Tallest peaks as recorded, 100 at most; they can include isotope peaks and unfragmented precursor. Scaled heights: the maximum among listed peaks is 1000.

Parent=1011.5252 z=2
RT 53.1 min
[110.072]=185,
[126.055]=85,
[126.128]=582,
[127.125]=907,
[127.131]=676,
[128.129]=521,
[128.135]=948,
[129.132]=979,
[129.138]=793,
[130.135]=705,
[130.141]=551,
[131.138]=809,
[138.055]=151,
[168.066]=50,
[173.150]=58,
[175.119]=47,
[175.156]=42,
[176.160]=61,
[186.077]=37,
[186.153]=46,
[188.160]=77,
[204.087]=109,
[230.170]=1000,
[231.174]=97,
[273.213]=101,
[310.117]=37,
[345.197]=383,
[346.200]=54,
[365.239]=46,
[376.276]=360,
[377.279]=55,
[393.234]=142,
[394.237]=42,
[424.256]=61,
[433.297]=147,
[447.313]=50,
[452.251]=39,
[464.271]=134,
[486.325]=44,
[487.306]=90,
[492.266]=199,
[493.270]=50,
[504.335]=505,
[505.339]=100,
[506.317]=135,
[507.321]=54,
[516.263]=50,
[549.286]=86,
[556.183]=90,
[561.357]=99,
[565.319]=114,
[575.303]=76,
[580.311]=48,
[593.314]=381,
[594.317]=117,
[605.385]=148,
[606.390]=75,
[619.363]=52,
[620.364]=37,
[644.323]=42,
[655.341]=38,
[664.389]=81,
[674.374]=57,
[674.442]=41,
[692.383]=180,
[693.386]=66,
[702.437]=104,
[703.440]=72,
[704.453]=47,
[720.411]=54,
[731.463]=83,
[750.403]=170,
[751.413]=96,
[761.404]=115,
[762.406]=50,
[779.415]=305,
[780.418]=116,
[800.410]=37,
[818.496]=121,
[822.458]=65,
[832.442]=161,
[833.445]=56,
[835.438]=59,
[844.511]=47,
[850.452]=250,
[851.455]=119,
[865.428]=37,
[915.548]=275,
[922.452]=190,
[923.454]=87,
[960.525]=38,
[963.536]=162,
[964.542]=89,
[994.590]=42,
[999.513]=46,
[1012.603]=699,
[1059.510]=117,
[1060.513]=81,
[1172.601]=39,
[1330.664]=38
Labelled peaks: [(230.170, "whole tag"), (129.132, "reporter ion"), (128.135, "reporter ion"), (127.125, "reporter ion"), (131.138, "reporter ion"), (129.138, "reporter ion"), (130.135, "reporter ion"), (127.131, "reporter ion"), (126.128, "reporter ion"), (130.141, "reporter ion"), (128.129, "reporter ion"), (504.335, "y2"), (345.197, "b1"), (593.314, "b3"), (376.276, "y1"), (779.415, "b5"), (850.452, "b6"), (492.266, "b2"), (922.452, "y6"), (110.072, "H immonium"), (692.383, "b4"), (750.403, "y4"), (963.536, "b7"), (832.442, "b6-H2O"), (464.271, "a2"), (851.455, "b6 isotope"), (594.317, "b3 isotope"), (1059.510, "y7"), (780.418, "b5 isotope"), (761.404, "b5-H2O"), (565.319, "a3"), (505.339, "y2 isotope"), (231.174, "whole tag isotope"), (487.306, "y2-NH3"), (964.542, "b7 isotope"), (923.454, "y6 isotope"), (664.389, "a4"), (1060.513, "y7 isotope"), (575.303, "b3-H2O"), (693.386, "b4 isotope"), (822.458, "a6"), (674.374, "b4-H2O"), (833.445, "b6-H2O isotope"), (377.279, "y1 isotope"), (346.200, "b1 isotope"), (619.363, "y3"), (493.270, "b2 isotope"), (762.406, "b5-H2O isotope"), (486.325, "y2-H2O"), (1172.601, "y8"), (1330.664, "y10"), (310.117, "int(HGD)"), (620.364, "y3 isotope"), (865.428, "y5")]
Sequences that fit:
* [TMT6plex]-DFTVSALHGDMDQK[TMT6plex] (99%)
Calculated mass: 2021.0294 Da; Cleavages seen: 13 of 13; Source protein: Eukaryotic initiation factor 4A-II (Eif4a2, P10630); Position in protein: 297-310; Organism: Mus musculus; Observed mass: 2021.036 Da; Order not fixed by the main ion series: none

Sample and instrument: Sample species: Mus musculus. Enzyme: trypsin. Tandem mass spectra were obtained on Q Exactive HF.